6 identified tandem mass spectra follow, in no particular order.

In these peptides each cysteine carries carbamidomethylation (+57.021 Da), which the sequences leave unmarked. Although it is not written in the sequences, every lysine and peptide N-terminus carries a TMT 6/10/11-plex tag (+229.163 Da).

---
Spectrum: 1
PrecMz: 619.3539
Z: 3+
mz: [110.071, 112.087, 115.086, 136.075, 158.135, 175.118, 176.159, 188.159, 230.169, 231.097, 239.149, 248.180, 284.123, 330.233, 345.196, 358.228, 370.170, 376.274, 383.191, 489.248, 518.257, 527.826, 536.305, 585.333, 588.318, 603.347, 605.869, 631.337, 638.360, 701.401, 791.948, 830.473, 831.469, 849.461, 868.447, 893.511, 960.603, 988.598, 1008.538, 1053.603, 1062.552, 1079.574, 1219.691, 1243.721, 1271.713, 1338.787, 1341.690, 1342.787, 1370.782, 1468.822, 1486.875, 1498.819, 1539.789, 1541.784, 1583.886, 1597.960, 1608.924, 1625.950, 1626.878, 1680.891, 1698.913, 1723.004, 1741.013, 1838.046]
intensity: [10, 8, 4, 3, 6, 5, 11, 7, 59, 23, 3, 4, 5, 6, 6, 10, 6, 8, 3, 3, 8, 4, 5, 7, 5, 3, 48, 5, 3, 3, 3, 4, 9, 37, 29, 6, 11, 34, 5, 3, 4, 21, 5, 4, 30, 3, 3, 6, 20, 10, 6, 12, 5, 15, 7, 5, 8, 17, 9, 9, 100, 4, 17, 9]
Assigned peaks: y2 +PD 231.097; y5 +VVR 585.333; y8 +PGE 868.447; y10 +IK 1338.787; y11 +C 1498.819; b1 +Q 358.228; b2 +C 518.257; b3 +I 631.337; b4 +K 988.598; b7 +PGE 1271.713; b8 +V 1370.782; b10 +VR 1625.950; b11 +P 1723.004; y3-NH3 370.170; b10-NH3 1608.924; a1 330.233; a3 603.347; a4 960.603; a7 1243.721; a8 1342.787; a10 1597.960; int PGE 284.123; int PGEV 383.191; int PGEVVR 638.360; immonium R-NH3 112.087; intact tag 230.169
Proposed peptides:
  QCIKPGEVVRPD (confidence 0.99)
Molecular formula: C75[13C]8H140N20[15N]2O23S | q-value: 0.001 | From protein: WAP domain-containing protein (NEMVEDRAFT_v1g113727, A7SCV5) | Species: Nematostella vectensis | Stretches of unproven order: P5-E7, V9-R10

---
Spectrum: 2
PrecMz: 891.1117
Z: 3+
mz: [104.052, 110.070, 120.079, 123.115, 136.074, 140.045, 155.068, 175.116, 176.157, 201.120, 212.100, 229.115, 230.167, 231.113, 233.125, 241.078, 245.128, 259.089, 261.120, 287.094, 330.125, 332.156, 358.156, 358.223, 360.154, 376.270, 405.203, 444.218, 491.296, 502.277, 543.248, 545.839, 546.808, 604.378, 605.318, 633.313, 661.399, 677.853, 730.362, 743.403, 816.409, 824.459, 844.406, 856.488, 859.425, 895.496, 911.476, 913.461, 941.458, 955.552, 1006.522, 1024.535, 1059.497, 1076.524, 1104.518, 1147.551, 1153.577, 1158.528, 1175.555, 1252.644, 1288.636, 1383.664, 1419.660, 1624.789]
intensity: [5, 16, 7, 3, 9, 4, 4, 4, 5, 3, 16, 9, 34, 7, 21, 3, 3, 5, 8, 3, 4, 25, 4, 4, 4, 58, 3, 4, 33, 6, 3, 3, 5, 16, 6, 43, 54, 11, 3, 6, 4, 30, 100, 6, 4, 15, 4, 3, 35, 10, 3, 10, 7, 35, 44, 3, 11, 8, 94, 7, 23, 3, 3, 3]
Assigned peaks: y1 +K 376.270; y2 +D 491.296; y3 +L 604.378; y4 +G 661.399; y5 +Y 824.459; y6 +A 895.496; y7 +E 1024.535; y8 +E 1153.577; y9 +V 1252.644; b1 +Q 358.223; b3 +SG 502.277; b4 +M 633.313; b5 +P 730.362; b6 +N 844.406; b7 +P 941.458; b8 +Y 1104.518; b9 +A 1175.555; b10 +I 1288.636; y7-H2O 1006.522; y17-H2O 2+ 1076.524; b9-NH3 1158.528; a4 605.318; a6 816.409; a7 913.461; int VE-CO 201.120; int PN 212.100; int VE 229.115; int MV 231.113; int PY-CO 233.125; int EE-H2O 241.078; int IM 245.128; int EE 259.089; int PY 261.120; int EEA 330.125; int PYA 332.156; int VEE 358.156; int MVE 360.154; int PNPYA 543.248; immonium M 104.052; immonium Y 136.074; intact tag 230.167
Proposed peptides:
  QSGMPNPYAIMVEEAYGLDK (confidence 0.90)
Molecular formula: C113[13C]8H189N25[15N]2O36S2 | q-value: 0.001 | From protein: Importin subunit alpha (NEMVEDRAFT_v1g169201, A7SD78) | Species: Nematostella vectensis | Stretches of unproven order: S2-G3

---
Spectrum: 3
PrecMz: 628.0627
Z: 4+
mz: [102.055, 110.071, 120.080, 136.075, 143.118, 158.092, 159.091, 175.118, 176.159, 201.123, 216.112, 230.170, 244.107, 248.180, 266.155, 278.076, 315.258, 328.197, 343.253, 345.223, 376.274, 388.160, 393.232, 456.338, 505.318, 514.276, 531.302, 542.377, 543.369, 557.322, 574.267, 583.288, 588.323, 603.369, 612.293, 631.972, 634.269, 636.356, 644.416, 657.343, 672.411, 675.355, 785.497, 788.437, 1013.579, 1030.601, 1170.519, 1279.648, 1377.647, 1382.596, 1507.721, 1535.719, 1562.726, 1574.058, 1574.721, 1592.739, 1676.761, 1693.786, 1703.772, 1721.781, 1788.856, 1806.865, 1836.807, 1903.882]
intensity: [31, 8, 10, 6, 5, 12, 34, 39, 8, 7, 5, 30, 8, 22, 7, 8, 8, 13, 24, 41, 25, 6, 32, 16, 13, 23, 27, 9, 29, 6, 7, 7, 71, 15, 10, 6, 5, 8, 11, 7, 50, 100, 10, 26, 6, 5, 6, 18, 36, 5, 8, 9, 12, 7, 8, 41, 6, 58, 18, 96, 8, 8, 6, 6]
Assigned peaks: y1 +R 175.118; y3 +GL 345.223; y4 +W 531.302; y4 2+ 266.155; y5 +G 588.323; y6 +S 675.355; y7 +L 788.437; y13 1382.596; b1 +L 343.253; b2 +I 456.338; b3 +S 543.369; b4 +E 672.411; b5 +I 785.497; b7 +NN 1013.579; b10 +NPD(k) 1377.647; b12 +AS 1535.719; b13 +G 1592.739; b14 +E 1721.781; y1-NH3 158.092; y3-NH3 328.197; y4-NH3 514.276; y6-H2O 657.343; y12-H2O 2+ 634.269; b14-H2O 1703.772; b16-H2O 1903.882; a1 315.258; a4 644.416; a12 1507.721; a14 1693.786; int IS 201.123; int GW-CO 216.112; int GW 244.107; int SGWG 388.160; immonium E 102.055; immonium W 159.091; intact tag 230.170
Proposed peptides:
  LISEINNNPDASGELSGWGLR + a potassium ion in place of a proton (+37.956 Da) (site open) (confidence 0.90)

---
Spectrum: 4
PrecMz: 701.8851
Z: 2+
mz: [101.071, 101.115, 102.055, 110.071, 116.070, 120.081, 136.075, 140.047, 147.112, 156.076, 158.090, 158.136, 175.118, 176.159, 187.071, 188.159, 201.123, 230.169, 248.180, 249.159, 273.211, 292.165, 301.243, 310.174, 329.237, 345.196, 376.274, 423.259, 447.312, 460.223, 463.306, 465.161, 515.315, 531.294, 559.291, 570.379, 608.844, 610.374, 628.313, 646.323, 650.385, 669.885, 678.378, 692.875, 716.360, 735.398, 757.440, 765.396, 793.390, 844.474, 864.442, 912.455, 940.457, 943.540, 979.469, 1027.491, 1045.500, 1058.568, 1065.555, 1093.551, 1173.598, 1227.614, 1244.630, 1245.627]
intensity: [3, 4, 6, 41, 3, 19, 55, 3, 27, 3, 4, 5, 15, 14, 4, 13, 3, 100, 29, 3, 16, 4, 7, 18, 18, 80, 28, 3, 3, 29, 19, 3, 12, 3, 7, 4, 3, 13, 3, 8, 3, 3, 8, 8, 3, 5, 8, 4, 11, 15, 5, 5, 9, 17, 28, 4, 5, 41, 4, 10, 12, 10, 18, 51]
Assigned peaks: y1 +K 376.274; y2 +S 463.306; y3 +F 610.374; y4 +F 757.440; y5 +S 844.474; y6 +V 943.540; y7 +D 1058.568; b1 +N(deam) 345.196; b2 +D 460.223; b3 +V 559.291; b4 +S 646.323; b5 +F 793.390; b6 +F 940.457; b7 +S 1027.491; b4-H2O 628.313; a3 531.294; a5 765.396; prec-H2O 2+ 692.875; immonium F 120.081; intact tag 230.169
Proposed peptides:
  N(deam)DVSFFSK (confidence 0.99)
Molecular formula: C59[13C]8H101N11[15N]2O19 | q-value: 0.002 | From protein: Uncharacterized protein (NEMVEDRAFT_v1g247335, A7STM9) | Species: Nematostella vectensis | Stretches of unproven order: none

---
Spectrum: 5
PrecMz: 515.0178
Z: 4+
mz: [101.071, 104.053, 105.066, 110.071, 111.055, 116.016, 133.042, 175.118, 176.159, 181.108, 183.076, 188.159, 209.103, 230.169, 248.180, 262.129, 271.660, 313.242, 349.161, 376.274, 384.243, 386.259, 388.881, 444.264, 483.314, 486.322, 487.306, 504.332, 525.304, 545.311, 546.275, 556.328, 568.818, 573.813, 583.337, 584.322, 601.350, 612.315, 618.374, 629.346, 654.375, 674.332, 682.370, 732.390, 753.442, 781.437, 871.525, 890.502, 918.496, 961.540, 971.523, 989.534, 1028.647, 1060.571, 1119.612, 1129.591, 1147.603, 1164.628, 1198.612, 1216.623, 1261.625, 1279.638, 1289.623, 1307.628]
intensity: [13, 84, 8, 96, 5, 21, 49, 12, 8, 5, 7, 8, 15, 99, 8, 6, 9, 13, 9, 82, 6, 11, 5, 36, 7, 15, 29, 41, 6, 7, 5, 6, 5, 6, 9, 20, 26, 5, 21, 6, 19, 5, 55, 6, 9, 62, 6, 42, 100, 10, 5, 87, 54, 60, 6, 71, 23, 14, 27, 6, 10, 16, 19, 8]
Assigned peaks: y1 +K 376.274; y2 +Q 504.332; y3 +N 618.374; b2 +VD 444.264; b3 +T 545.311; b4 +H 682.370; b5 +V 781.437; b6 +H 918.496; b7 +A 989.534; b8 +A 1060.571; b9 +S 1147.603; b10 +C 1307.628; y2-H2O 486.322; y2-NH3 487.306; y3-NH3 601.350; y4-NH3 732.390; b7-H2O 971.523; b9-H2O 1129.591; b10-H2O 1289.623; a4 654.375; a5 753.442; a6 890.502; a7 961.540; a9 1119.612; a10 1279.638; int HA-CO 181.108; int HA 209.103; immonium Q 101.071; immonium M 104.053; immonium H 110.071; immonium C(cam) 133.042; intact tag 230.169
Proposed peptides:
  VDTHVHAASCMNQK at M+1 (confidence 0.99)
Molecular formula: C80[13C]8H144N24[15N]2O26S2 | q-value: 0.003 | From protein: AMP deaminase (NEMVEDRAFT_v1g188407, A7SD62) | Species: Nematostella vectensis | Stretches of unproven order: V1-D2

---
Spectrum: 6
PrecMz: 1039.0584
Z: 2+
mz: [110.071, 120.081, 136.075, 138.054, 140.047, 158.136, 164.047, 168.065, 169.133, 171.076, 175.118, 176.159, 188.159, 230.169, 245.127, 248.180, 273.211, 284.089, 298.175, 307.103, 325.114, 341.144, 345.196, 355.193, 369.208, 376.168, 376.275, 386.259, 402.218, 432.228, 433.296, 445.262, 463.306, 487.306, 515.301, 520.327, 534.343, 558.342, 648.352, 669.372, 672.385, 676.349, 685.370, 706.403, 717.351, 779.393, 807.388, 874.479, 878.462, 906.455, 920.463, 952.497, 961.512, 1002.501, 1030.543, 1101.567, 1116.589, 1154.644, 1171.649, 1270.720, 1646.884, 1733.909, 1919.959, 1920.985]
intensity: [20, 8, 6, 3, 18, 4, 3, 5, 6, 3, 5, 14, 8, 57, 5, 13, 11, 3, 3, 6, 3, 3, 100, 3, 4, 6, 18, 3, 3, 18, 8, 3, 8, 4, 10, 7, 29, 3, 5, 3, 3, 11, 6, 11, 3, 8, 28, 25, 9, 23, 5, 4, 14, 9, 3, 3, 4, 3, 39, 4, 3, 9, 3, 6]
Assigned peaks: y1 +K 376.275; y2 +S 463.306; y3 +A 534.343; y7 874.479; y8 +S 961.512; y10 +PI 1171.649; y11 +V 1270.720; b1 +N(deam) 345.196; b2 +S 432.228; b4 +PF 676.349; b5 +M 807.388; b6 +V 906.455; b8 +PI 1116.589; a4 648.352; a5 779.393; a6 878.462; prec-NH3 2+ 1030.543; int PF 245.127; int PIS 298.175; int PAGD 341.144; int PFM 376.168; int PFMVPI 685.370; immonium F 120.081; intact tag 230.169
Proposed peptides:
  N(deam)SPFMVPISPAGDASK (confidence 0.99)
Molecular formula: C87[13C]8H151N19[15N]2O28S | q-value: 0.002 | From protein: Calponin-homology (CH) domain-containing protein (NEMVEDRAFT_v1g239614, A7RNL3) | Species: Nematostella vectensis | Stretches of unproven order: P3-F4, P7-I8, P10-D13

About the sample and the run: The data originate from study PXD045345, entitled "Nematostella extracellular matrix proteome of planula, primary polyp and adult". The sample originates from Nematostella vectensis. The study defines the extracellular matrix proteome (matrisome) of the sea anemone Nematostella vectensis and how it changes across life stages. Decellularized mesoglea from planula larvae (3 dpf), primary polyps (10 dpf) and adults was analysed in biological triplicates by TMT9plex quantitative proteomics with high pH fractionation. Enzyme used for proteolysis: trypsin. Data were collected on Q Exactive.